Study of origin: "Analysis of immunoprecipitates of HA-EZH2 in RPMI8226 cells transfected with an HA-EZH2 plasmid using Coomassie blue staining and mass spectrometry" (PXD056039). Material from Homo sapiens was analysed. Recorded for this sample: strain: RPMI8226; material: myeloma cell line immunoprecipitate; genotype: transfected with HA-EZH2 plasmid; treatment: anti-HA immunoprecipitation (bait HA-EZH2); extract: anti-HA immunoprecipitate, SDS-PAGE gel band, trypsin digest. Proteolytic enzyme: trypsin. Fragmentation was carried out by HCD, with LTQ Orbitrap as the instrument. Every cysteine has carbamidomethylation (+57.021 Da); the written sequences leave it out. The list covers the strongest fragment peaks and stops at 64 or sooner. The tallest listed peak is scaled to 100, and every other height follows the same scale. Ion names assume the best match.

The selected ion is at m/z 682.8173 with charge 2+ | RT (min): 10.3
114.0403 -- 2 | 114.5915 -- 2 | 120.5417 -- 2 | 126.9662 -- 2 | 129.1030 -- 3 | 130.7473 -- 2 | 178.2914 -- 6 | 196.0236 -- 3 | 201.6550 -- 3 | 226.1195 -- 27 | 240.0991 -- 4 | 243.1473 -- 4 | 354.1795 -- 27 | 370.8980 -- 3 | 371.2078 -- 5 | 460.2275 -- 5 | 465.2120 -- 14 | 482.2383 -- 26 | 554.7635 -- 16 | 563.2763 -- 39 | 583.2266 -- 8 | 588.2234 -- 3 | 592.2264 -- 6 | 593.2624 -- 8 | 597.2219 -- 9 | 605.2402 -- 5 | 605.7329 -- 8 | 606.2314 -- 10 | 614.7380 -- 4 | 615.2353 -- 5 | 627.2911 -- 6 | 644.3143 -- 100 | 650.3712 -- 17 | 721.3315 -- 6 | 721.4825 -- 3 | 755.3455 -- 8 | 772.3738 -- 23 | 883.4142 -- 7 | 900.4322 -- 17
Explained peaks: y4+ (460.2275), y6+ (644.3143), y7+ (772.3738), y8+ (900.4322), y10++ (563.2763), b2+ (240.0991), b4+ (465.2120), b6+ (721.3315), y6-NH3+ (627.2911), y7-NH3+ (755.3455), y8-NH3+ (883.4142), y10-NH3++ (554.7635), QP internal (226.1195), QPQ internal (354.1795), QPQQ internal (482.2383)
Suggested sequence: [-17.0265]-QQPQQQPSGNNR, 99%
Modified residues: cyclisation to pyroglutamate on the N-terminus; Calculated monoisotopic mass: 1363.6229 Da; Precursor mass error: -2.1 ppm; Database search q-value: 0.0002; Source protein: Nucleoporin NUP42 (NUP42, O15504); Measured neutral mass: 1363.620 Da